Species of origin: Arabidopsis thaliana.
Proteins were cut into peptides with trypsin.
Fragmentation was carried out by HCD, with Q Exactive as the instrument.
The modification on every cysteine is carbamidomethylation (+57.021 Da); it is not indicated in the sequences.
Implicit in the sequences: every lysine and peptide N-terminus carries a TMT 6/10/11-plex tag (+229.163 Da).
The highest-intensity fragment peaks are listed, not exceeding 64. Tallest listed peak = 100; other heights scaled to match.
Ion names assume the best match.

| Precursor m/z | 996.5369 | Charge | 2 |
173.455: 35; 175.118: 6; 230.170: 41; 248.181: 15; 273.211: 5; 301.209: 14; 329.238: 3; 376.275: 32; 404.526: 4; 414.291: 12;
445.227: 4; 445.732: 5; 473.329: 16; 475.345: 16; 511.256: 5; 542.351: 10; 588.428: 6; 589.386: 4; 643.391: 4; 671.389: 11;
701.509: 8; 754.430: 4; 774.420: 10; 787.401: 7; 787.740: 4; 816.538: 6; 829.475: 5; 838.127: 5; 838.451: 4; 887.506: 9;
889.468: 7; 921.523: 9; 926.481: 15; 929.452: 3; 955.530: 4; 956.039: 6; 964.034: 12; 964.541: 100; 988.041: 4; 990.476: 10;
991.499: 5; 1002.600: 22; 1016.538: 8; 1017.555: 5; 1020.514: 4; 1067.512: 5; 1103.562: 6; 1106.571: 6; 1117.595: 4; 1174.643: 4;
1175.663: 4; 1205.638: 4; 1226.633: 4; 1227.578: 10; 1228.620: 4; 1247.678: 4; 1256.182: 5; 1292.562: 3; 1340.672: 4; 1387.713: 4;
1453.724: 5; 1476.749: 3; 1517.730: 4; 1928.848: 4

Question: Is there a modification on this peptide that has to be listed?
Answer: Yes (oxidation on M5 and deamidation on N7).

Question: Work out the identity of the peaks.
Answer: 376.275: y1 +K, 475.345: y2 +V, 588.428: y3 +L, 701.509: y4 +L, 816.538: y5 +D, 1002.600: y7 +GE, 1174.643: y9 +GN[Deamidated], 301.209: b1 +A, 414.291: b2 +L, 542.351: b3 +Q, 671.389: b4 +E, 990.476: b7 +M[Oxidation]GN[Deamidated], 1517.730: b12, 754.430: b5-CH4SO, 926.481: b7-CH4SO, 273.211: a1, 964.541: parent-CH4SO(2+), 230.170: whole tag

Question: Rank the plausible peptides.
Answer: ALQEM[Oxidation]GN[Deamidated]GEDLLVK
Conf.: high, 98%

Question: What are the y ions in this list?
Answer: y1, y2, y3, y4, y5, y7 and y9.

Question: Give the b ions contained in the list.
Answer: b1, b2, b3, b4, b7 and b12.

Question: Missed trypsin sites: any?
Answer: Count: 0.